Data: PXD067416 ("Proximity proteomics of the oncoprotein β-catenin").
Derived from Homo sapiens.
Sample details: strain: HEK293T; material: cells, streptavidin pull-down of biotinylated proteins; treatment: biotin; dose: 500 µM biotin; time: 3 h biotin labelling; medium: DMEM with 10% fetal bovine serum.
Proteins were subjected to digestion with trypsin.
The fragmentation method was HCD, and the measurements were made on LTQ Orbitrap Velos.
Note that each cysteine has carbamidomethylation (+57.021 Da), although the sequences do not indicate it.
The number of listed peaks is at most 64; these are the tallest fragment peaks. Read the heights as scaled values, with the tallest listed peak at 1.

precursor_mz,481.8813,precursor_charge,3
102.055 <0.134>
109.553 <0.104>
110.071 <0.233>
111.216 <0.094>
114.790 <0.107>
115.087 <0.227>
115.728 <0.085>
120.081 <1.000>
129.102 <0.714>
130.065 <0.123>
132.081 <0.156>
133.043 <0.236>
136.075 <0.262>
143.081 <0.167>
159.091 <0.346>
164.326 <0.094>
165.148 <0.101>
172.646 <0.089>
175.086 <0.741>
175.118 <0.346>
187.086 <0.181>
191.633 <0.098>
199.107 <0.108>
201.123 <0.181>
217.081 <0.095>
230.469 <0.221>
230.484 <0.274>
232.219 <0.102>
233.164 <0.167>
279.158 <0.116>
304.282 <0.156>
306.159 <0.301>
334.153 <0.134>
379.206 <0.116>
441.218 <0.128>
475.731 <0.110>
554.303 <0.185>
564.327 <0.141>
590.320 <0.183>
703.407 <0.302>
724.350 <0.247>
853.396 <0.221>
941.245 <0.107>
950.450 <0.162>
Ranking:
1) FWCPECGKGFR: 0.99
PTMs: only the fixed ones
Formula: C65H90N18O16S2
Calculated mass: 1442.6224 Da
Error: -0.2 ppm
Matched intensity: 37%
Bond coverage: 7 of 10
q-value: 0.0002
Source protein: Zinc finger protein 579 (ZNF579, Q8NAF0)
Residues: 384-394
Species: Homo sapiens
Observed mass: 1442.622 Da
Residues the ladder does not order: F1-W2, G7-K8, G9-F10
Identified fragments:
102.055 <0.134> "E immonium"
109.553 <0.104> "unknown"
110.071 <0.233> "unknown"
111.216 <0.094> "unknown"
114.790 <0.107> "unknown"
115.087 <0.227> "unknown"
115.728 <0.085> "unknown"
120.081 <1.000> "F immonium"
129.102 <0.714> "unknown"
130.065 <0.123> "unknown"
132.081 <0.156> "unknown"
133.043 <0.236> "C(cam) immonium"
136.075 <0.262> "unknown"
143.081 <0.167> "unknown"
159.091 <0.346> "W immonium"
164.326 <0.094> "unknown"
165.148 <0.101> "unknown"
172.646 <0.089> "unknown"
175.086 <0.741> "unknown"
175.118 <0.346> "y1"
187.086 <0.181> "unknown"
191.633 <0.098> "unknown"
199.107 <0.108> "unknown"
201.123 <0.181> "unknown"
217.081 <0.095> "unknown"
230.469 <0.221> "unknown"
230.484 <0.274> "unknown"
232.219 <0.102> "unknown"
233.164 <0.167> "unknown"
279.158 <0.116> "unknown"
304.282 <0.156> "unknown"
306.159 <0.301> "a2"
334.153 <0.134> "b2"
379.206 <0.116> "y3"
441.218 <0.128> "unknown"
475.731 <0.110> "y8++"
554.303 <0.185> "unknown"
564.327 <0.141> "y5"
590.320 <0.183> "unknown"
703.407 <0.302> "unknown"
724.350 <0.247> "y6"
853.396 <0.221> "y7"
941.245 <0.107> "unknown"
950.450 <0.162> "y8"